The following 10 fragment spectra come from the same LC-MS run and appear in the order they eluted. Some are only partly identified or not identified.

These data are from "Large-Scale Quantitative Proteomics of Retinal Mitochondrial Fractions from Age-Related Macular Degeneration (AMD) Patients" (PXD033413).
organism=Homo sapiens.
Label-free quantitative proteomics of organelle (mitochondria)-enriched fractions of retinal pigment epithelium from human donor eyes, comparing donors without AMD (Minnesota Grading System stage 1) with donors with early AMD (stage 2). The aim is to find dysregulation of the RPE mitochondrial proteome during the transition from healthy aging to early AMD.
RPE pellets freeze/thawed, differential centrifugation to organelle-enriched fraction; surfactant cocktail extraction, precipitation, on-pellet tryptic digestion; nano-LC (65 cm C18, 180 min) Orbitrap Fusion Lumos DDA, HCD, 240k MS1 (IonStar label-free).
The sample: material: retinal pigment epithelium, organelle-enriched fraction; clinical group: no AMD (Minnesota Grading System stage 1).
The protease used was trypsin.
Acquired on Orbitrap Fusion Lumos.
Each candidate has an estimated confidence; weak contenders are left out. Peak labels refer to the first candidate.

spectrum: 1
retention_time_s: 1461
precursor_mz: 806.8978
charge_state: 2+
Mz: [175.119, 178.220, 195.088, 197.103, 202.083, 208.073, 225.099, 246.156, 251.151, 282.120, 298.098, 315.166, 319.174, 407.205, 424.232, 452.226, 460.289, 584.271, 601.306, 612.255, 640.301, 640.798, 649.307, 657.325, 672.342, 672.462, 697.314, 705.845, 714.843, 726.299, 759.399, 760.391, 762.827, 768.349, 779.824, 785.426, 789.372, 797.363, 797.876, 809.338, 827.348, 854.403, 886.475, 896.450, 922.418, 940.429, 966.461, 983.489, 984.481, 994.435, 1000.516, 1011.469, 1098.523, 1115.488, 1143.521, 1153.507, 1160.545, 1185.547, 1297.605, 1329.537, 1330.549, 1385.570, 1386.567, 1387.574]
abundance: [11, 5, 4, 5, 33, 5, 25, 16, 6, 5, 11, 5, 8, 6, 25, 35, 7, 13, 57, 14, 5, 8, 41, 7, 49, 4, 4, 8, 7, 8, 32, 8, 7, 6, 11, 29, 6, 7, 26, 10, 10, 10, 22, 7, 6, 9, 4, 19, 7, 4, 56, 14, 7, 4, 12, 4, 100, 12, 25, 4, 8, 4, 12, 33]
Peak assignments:
* 175.119 = y1 +R
* 460.289 = y4 +ALT
* 759.399 = y7 +PSD
* 896.450 = y8 +H
* 983.489 = y9 +S
* 1098.523 = y10 +D
* 1185.547 = y11 +S
* 657.325 = y12++ +K
* 714.843 = y13++ +D
* 854.403 = b8
* 1153.507 = b11 +PSD
* 966.461 = y9-NH3
* 584.271 = y11-H2O++
* 705.845 = y13-H2O++
Possible identities:
  ALDKSDSHPSDALTR | firm
Intensity explained: 15%
Bonds covered: 9 of 14
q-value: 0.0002
Stretches of unproven order: A1-L2, P9-D11, A12-T14

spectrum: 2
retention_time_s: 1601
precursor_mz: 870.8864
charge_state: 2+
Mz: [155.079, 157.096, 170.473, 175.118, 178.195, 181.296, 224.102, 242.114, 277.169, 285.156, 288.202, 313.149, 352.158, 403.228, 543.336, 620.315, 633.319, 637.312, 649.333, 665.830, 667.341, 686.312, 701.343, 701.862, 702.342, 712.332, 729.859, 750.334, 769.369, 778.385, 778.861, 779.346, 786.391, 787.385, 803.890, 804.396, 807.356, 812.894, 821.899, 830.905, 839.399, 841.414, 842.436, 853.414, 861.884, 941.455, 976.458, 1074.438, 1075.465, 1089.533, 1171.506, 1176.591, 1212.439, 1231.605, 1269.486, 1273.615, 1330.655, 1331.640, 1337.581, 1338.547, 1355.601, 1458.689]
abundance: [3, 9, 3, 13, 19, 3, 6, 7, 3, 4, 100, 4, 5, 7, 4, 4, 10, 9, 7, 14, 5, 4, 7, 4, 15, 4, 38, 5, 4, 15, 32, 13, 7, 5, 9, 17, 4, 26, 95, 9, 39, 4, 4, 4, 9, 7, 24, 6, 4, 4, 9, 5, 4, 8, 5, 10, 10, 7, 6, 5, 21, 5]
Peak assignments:
* 175.118 = y1 +R
* 288.202 = y2 +L
* 403.228 = y3 +D
* 633.319 = y5 +TE
* 1074.438 = y8 +HHS(+79.97)
* 686.312 = y11++ +PSL
* 750.334 = y13++ +AG
* 242.114 = b3 +SPG
* 313.149 = b4 +A
* 667.341 = b8
* 804.396 = b9 +H
* 941.455 = b10 +H
* 1338.547 = b13 +S(+79.97)TE
* 702.342 = y6-H3PO4
* 839.399 = y7-H3PO4
* 976.458 = y8-H3PO4
* 1089.533 = y9-H3PO4
* 1176.591 = y10-H3PO4
* 1273.615 = y11-H3PO4
* 637.312 = y11-H3PO4++
* 1330.655 = y12-H3PO4
* 665.830 = y12-H3PO4++
* 701.343 = y13-H3PO4++
* 1458.689 = y14-H3PO4
* 729.859 = y14-H3PO4++
* 778.385 = y15-H3PO4++
* 224.102 = b3-H2O
* 352.158 = b5-H2O
* 649.333 = b8-H2O
* 786.391 = b9-H2O
* 1355.601 = b14-H3PO4
* 157.096 = a2
* 285.156 = a4
* 821.899 = p-H3PO4++
* 861.884 = p-H2O++
Possible identities:
  SPGAGPSLHHS(+79.97)TEDLR | firm
Intensity explained: 73%
Bonds covered: 10 of 15
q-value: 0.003
Stretches of unproven order: S1-G3, P6-L8, T12-E13

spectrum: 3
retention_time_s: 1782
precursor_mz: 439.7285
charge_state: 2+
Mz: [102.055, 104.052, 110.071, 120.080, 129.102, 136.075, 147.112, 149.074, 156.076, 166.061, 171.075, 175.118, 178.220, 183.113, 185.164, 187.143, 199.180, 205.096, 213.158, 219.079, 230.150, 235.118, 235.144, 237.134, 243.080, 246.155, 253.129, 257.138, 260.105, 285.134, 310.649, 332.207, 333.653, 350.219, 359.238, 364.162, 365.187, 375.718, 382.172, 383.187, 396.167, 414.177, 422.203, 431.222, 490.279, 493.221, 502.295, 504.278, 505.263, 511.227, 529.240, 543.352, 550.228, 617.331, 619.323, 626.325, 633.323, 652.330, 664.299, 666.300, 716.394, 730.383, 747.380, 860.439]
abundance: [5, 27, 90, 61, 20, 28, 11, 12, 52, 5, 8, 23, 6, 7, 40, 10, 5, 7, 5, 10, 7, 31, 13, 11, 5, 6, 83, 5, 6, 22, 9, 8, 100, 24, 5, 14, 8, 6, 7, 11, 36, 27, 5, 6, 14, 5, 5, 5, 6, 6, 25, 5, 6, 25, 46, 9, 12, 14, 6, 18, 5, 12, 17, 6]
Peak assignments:
* 156.076 = y1 +H
* 253.129 = y2 +P
* 382.172 = y3 +E
* 529.240 = y4 +F
* 666.300 = y5 +H
* 333.653 = y5++
* 383.187 = y6++ +V
* 213.158 = b2 +LV
* 350.219 = b3 +H
* 626.325 = b5 +FE
* 235.118 = y2-H2O
* 364.162 = y3-H2O
* 511.227 = y4-H2O
* 332.207 = b3-H2O
* 185.164 = a2
* 237.134 = internal-VH
* 257.138 = internal-HF-CO
* 285.134 = internal-HF
* 396.167 = internal-HFE-H2O
* 414.177 = internal-HFE
* 102.055 = immonium E
* 110.071 = immonium H
* 120.080 = immonium F
Possible identities:
  LVHFEPH | firm
Intensity explained: 61%
Bonds covered: 6 of 6
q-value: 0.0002
Stretches of unproven order: none

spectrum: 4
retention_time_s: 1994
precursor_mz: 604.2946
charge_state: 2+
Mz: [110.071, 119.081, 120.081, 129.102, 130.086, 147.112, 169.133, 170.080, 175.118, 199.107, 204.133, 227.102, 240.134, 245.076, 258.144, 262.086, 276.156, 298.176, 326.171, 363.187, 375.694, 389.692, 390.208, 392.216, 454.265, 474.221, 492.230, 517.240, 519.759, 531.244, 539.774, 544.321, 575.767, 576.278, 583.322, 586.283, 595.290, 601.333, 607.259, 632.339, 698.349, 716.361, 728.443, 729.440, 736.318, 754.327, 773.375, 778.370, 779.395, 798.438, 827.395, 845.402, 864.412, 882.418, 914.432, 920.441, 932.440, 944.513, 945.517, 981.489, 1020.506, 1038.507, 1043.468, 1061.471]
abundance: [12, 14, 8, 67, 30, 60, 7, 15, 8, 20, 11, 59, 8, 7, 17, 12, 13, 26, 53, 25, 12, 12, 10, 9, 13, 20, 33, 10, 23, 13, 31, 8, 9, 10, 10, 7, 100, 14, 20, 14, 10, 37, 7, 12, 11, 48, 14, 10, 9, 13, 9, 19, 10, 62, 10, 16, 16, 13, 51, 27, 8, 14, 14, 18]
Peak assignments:
* 147.112 = y1 +K
* 276.156 = y2 +E
* 363.187 = y3 +S
* 492.230 = y4 +E
* 716.361 = b6
* 845.402 = b7 +E
* 932.440 = b8 +S
* 1061.471 = b9 +E
* 531.244 = b9++
* 129.102 = y1-H2O
* 130.086 = y1-NH3
* 258.144 = y2-H2O
* 474.221 = y4-H2O
* 698.349 = b6-H2O
* 827.395 = b7-H2O
* 914.432 = b8-H2O
* 1043.468 = b9-H2O
* 595.290 = p-H2O++
* 120.081 = immonium F
Possible identities:
  VFEEKT(-18.01)ESEK | speculative
  VFE(-18.01)EKTESEK | speculative
  VFEE(-18.01)KTESEK | speculative
Localization is not certain.

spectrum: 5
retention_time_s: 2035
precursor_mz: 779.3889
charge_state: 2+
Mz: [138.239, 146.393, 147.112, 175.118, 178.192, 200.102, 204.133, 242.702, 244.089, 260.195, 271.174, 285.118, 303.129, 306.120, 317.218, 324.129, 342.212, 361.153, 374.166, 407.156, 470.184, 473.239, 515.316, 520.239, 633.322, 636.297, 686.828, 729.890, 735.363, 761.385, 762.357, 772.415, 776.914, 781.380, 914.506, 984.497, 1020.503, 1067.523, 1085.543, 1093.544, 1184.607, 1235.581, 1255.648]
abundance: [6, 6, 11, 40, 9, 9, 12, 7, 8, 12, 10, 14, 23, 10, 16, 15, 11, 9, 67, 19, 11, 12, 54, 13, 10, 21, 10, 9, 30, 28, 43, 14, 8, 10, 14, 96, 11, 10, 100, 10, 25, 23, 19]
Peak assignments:
* 147.112 = y1 +K
* 204.133 = y2 +G
* 317.218 = y3 +L
* 515.316 = y5 +PT
* 772.415 = y7 +EQ
* 984.497 = y9 +PD
* 1085.543 = y10 +T
* 1184.607 = y11 +V
* 1255.648 = y12 +A
* 303.129 = b3 +SSQ
* 374.166 = b4 +A
* 473.239 = b5 +V
* 1067.523 = y10-H2O
* 285.118 = b3-H2O
* 200.102 = internal-QA
* 470.184 = internal-PDEQ
Possible identities:
  SSQAVTPDEQPTLGK | firm
Intensity explained: 55%
Bonds covered: 9 of 14
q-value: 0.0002
Stretches of unproven order: S1-Q3, P7-D8, E9-Q10, P11-T12

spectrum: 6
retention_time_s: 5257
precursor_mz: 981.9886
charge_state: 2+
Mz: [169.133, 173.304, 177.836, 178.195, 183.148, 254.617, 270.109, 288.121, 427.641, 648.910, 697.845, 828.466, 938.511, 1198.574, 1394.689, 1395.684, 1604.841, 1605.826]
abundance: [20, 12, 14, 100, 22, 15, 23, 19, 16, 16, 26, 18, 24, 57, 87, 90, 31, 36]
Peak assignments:
* 828.466 = y7
* 1198.574 = y11
* 1394.689 = y13 +PV
* 697.845 = y13++
* 1604.841 = y15 +PL
* 288.121 = b3 +AES
* 270.109 = b3-H2O
* 1395.684 = y13 M+1
Possible identities:
  AESAPLPVSAD(-18.01)DTPEVLNR | speculative
  AESAPLPVSADD(-18.01)TPEVLNR | speculative
  AESAPLPVS(-18.01)ADDTPEVLNR | speculative
Localization is not certain.

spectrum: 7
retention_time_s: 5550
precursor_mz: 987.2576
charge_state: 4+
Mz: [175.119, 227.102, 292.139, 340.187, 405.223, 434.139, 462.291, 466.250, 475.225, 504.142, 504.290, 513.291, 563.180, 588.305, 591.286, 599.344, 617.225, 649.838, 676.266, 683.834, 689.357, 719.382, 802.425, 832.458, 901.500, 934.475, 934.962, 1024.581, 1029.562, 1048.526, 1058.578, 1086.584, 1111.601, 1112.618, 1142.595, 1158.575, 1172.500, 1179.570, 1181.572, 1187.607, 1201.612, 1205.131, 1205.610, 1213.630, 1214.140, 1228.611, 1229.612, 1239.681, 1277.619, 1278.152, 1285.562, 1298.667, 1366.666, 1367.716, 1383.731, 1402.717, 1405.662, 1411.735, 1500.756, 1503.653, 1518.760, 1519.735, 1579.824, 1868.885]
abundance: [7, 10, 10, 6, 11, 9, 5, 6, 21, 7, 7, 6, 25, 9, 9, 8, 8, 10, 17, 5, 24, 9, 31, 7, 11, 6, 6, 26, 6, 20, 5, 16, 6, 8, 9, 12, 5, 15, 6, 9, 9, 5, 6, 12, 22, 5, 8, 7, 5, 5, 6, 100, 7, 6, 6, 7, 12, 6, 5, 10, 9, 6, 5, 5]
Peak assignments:
* 462.291 = y4
* 599.344 = y5 +H
* 1024.581 = y9
* 1111.601 = y10 +S
* 1239.681 = y11 +Q
* 1213.630 = y21++
* 719.382 = b6
* 832.458 = b7 +L
* 1048.526 = b9 +TD
* 1179.570 = b10 +M
* 1405.662 = b12 +PE
* 1518.760 = b13 +I
* 405.223 = y7-NH3++
* 1205.131 = y21-NH3++
* 588.305 = b5-NH3
* 1500.756 = b13-H2O
* 340.187 = internal-PEI
* 591.286 = internal-PENHL
* 1214.140 = y21++ M+1
Possible identities:
  KTVEFNLTDMPEIPENHLKEPLEQSPTNIHTTLK selected as M+2 | good
Intensity explained: 29%
Bonds covered: 11 of 33
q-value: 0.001
Stretches of unproven order: K1-N6, T8-D9, P11-E12, P14-E23, P26-I29, T31-K34

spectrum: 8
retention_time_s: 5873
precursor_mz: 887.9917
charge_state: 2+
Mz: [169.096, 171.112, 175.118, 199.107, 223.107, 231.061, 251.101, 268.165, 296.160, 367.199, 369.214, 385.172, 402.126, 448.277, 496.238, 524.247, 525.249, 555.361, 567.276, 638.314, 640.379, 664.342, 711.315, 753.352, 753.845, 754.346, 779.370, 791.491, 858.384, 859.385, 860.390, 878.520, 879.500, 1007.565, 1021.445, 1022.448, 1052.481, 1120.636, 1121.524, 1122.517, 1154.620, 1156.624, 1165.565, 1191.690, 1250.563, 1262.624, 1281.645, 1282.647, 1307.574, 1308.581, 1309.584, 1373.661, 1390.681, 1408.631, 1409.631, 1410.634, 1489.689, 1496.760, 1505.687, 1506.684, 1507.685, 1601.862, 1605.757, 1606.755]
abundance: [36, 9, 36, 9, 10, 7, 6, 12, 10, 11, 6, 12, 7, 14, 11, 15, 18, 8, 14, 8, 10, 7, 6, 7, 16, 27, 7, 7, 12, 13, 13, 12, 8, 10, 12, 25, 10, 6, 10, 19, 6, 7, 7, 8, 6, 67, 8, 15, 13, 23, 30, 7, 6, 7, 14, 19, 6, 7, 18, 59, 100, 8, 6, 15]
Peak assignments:
* 175.118 = y1 +R
* 555.361 = y5
* 448.277 = y8++ +SPR
* 640.379 = y12++
* 296.160 = b3 +(-18.01)-EAL
* 367.199 = b4 +A
* 496.238 = b5 +E
* 567.276 = b6 +A
* 638.314 = b7 +A
* 791.491 = y7-NH3
* 878.520 = y8-NH3
* 1007.565 = y9-NH3
* 1191.690 = y11-NH3
* 268.165 = a3
Possible identities:
  (-18.01)-EALAEAALESPRPALVR | fair

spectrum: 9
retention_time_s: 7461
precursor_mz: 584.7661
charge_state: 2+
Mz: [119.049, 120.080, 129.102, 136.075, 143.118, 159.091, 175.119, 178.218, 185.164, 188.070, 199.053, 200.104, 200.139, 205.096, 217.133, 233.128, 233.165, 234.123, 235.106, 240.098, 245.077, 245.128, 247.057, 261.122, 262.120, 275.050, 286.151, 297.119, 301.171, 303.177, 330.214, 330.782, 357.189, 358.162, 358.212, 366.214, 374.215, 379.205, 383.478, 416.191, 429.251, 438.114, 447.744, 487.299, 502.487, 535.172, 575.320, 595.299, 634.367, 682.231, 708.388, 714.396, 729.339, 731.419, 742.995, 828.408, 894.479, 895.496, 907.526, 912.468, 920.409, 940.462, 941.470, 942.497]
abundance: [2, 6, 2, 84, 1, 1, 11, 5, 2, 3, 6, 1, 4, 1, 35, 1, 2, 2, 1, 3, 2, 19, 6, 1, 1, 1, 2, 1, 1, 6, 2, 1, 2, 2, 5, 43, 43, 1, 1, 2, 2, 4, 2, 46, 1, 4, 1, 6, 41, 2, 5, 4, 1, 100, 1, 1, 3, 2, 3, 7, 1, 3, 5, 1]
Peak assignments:
* 175.119 = y1 +R
* 303.177 = y2 +Q
* 374.215 = y3 +A
* 487.299 = y4 +I
* 634.367 = y5 +F
* 731.419 = y6 +P
* 366.214 = y6++
* 894.479 = y7 +Y
* 447.744 = y7++
* 275.050 = b2 +C(+39.99)M
* 438.114 = b3 +Y
* 535.172 = b4 +P
* 682.231 = b5 +F
* 286.151 = y2-NH3
* 357.189 = y3-NH3
* 714.396 = y6-NH3
* 247.057 = a2
* 200.104 = internal-AQ
* 217.133 = internal-PF-CO
* 233.128 = internal-YP-CO
* 245.128 = internal-PF
* 261.122 = internal-YP
* 358.212 = internal-PFI
* 429.251 = internal-PFIA
* 120.080 = immonium F
* 136.075 = immonium Y
Possible identities:
  C(+39.99)MYPFIAQR | fair

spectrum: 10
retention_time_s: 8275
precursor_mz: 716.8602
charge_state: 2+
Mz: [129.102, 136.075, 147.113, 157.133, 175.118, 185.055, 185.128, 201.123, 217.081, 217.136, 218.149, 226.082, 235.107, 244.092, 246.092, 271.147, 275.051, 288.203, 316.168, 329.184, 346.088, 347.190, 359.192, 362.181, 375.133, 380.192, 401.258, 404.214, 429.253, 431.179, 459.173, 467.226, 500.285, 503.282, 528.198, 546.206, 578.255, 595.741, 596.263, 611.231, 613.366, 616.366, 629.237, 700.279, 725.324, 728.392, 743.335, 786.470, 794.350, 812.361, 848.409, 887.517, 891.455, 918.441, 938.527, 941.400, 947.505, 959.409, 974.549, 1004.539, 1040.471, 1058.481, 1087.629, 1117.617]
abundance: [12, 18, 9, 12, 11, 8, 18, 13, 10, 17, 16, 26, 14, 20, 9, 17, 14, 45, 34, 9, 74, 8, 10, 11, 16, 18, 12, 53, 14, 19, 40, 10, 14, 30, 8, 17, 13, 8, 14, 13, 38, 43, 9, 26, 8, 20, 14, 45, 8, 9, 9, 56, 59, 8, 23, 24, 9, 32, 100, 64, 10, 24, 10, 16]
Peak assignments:
* 147.113 = y1 +K
* 218.149 = y2 +A
* 347.190 = y3 +E
* 404.214 = y4 +G
* 503.282 = y5 +V
* 616.366 = y6 +L
* 786.470 = y8 +AV
* 887.517 = y9 +T
* 974.549 = y10 +S
* 1087.629 = y11 +L
* 275.051 = b2 +C(+39.99)M
* 346.088 = b3 +A
* 459.173 = b4 +L
* 546.206 = b5 +S
* 129.102 = y1-H2O
* 201.123 = y2-NH3
* 329.184 = y3-H2O
* 528.198 = b5-H2O
* 629.237 = b6-H2O
* 700.279 = b7-H2O
* 431.179 = a4
* 157.133 = internal-AL-CO
* 185.128 = internal-AL
* 316.168 = internal-MAL
* 359.192 = internal-STAV
Possible identities:
  C(+39.99)MALSTAVLVGEAK | fair